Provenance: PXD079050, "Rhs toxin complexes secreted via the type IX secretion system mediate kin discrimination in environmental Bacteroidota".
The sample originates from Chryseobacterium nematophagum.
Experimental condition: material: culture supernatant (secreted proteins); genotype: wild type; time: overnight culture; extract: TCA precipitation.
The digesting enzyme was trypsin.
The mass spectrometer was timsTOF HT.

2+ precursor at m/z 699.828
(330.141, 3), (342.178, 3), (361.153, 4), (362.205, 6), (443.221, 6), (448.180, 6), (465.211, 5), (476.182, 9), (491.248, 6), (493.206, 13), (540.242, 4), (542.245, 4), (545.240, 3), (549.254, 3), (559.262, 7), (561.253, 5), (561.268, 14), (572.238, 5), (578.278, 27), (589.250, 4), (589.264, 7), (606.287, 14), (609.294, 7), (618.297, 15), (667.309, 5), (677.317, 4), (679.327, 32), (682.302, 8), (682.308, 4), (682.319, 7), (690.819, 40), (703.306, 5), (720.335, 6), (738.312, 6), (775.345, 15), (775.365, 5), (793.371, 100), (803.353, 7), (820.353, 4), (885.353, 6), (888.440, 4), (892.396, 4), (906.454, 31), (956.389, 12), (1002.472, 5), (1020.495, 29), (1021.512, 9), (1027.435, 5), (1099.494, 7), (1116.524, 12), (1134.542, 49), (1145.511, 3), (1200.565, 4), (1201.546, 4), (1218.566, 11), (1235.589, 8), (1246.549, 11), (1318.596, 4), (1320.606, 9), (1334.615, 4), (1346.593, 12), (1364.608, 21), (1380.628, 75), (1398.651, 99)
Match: YTNNLNTSENTK [0.99]
Mods: none
Calculated monoisotopic mass: 1397.6423 Da
Intensity explained: 65%
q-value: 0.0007
Protein's organism: Chryseobacterium nematophagum
Termini: one end was not made by the enzyme
Stretches of unproven order: N10-K12
Labelled peaks: 330.141 [internal-TNN]; 342.178 [internal-NNL]; 361.153 [b3-H2O]; 362.205 [y3]; 465.211 [a4]; 476.182 [b4-NH3]; 491.248 [y4]; 493.206 [b4]; 559.262 [y10-NH3^2]; 561.253 [y5-NH3]; 578.278 [y5]; 589.264 [b5-NH3]; 606.287 [b5]; 609.294 [y11-H2O^2]; 618.297 [y11^2]; 679.327 [y6]; 690.819 [p-H2O^2]; 703.306 [b6-NH3]; 720.335 [b6]; 775.365 [y7-H2O]; 793.371 [y7]; 888.440 [y8-H2O]; 906.454 [y8]; 1020.495 [y9]; 1116.524 [y10-H2O]; 1134.542 [y10]; 1218.566 [y11-NH3]; 1235.589 [y11]; 1398.651 [p]